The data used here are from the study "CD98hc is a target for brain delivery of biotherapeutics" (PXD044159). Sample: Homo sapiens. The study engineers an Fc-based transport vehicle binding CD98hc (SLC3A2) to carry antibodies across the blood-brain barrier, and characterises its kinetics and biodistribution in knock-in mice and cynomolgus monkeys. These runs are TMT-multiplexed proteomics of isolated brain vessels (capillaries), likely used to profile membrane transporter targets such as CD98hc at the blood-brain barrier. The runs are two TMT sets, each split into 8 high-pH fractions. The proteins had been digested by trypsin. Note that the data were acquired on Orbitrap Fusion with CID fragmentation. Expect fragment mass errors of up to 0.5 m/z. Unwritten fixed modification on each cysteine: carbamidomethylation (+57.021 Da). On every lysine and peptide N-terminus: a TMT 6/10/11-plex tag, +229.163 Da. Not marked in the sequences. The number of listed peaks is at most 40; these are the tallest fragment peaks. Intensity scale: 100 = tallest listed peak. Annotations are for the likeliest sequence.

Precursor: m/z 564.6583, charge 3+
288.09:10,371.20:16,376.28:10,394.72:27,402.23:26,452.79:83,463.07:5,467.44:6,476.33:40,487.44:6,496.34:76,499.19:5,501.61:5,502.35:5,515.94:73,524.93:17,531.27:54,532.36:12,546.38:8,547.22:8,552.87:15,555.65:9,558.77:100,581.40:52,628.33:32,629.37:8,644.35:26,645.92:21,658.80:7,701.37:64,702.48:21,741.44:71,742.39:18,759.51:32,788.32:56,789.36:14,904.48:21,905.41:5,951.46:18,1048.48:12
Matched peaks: 288.09 (y2) | 402.23 (y3) | 531.27 (y4) | 644.35 (y5) | 701.37 (y6) | 788.32 (y7) | 394.72 (y7++) | 951.46 (y8) | 476.33 (y8++) | 628.33 (b4) | 741.44 (b5) | 371.20 (b5++) | 904.48 (b6) | 452.79 (b6++) | 496.34 (b7++) | 1048.48 (b8) | 524.93 (b8++) | 581.40 (b9++) | 645.92 (b10++) | 759.51 (b12++) | 467.44 (y8-H2O++) | 487.44 (b7-H2O++) | 515.94 (b8-H2O++) | 558.77 (precursor-H2O+++) | 532.36 (y4 isotope) | 629.37 (b4 isotope) | 702.48 (y6 isotope) | 742.39 (b5 isotope) | 789.36 (y7 isotope) | 905.41 (b6 isotope)
First choice: LADVLYSGLENIR [secure, 99%]
Formula: C73[13C]4H127N18[15N]O23
Explained intensity: 93%
Bond coverage: 9 of 12
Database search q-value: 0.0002
Source protein: Laminin subunit alpha-1 (LAMA1, P25391)
Species: Homo sapiens
Precursor neutral mass: 1690.953 Da
Order not shown by the fragments: L1-V4